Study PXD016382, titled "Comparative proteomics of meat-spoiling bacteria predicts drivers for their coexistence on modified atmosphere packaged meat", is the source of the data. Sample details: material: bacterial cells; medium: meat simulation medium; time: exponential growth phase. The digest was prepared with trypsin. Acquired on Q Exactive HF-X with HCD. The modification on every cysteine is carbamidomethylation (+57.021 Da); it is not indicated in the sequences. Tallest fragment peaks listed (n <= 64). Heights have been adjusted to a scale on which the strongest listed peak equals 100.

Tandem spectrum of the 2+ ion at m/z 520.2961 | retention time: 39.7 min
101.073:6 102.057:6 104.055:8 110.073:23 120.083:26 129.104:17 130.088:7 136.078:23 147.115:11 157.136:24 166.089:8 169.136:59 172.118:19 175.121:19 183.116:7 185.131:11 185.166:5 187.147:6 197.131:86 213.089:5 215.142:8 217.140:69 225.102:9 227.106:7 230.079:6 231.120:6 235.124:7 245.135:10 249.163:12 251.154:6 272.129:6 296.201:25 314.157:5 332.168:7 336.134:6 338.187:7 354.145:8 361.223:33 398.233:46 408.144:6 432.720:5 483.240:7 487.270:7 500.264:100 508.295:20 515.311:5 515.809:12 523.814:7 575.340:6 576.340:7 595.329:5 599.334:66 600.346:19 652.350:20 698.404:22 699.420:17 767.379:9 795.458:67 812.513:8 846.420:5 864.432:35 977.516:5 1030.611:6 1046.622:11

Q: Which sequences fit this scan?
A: MIPVVPNNR
Confidence: confident, 99%

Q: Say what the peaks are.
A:
500.26 → y4
217.14 → a2
795.46 → y7
599.33 → y5
398.23 → y7++
296.20 → int. PVV
698.40 → y6
175.12 → y1
245.14 → b2
104.06 → imm. M
483.24 → y4-NH3
Likely also present: LNGTQPHIVIGTPGR (3+, m/z 520.63): y5 487.27, y7 699.42, y8 812.51, y10 1046.62